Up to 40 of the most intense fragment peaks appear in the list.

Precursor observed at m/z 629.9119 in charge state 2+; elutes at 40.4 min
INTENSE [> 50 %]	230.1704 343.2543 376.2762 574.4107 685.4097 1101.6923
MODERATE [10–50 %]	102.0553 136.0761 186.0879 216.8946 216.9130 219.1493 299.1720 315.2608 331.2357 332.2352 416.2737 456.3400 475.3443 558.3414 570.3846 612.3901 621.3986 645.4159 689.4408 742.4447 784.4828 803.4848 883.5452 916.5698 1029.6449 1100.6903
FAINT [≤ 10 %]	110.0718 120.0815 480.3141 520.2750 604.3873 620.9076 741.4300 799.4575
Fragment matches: 230.1704 = whole tag; 315.2608 = a1; 343.2543 = b1; 376.2762 = y1; 456.3400 = b2; 475.3443 = y2; 570.3846 = b3; 574.4107 = y3; 620.9076 = prec-H2O 2+; 621.3986 = prec-NH3 2+; 685.4097 = b4; 689.4408 = y4; 784.4828 = b5; 803.4848 = y5; 883.5452 = b6; 916.5698 = y6
Peptide matches: {"[TMT6plex]-LINDVVK[TMT6plex]": "confident"}
Monoisotopic mass: 1257.8062 Da; Share of listed intensity explained: 63%; Bond coverage: 6 of 6; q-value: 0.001; Source protein: Similar to RIKEN cDNA 9330182L06 (Predicted), isoform CRA_a (Elapor2, A6K224); Location: 580-586; Species: Rattus norvegicus; Precursor neutral mass: 1257.809 Da; Residues the ladder does not order: none

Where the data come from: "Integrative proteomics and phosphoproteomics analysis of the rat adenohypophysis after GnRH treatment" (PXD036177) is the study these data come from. The sample was taken from Rattus norvegicus. Sample details: material: adenohypophysis; multiplexed conditions: negative control and GnRH (gonadorelin) treated. Enzyme: trypsin. Instrument = Q Exactive HF; fragmentation = HCD.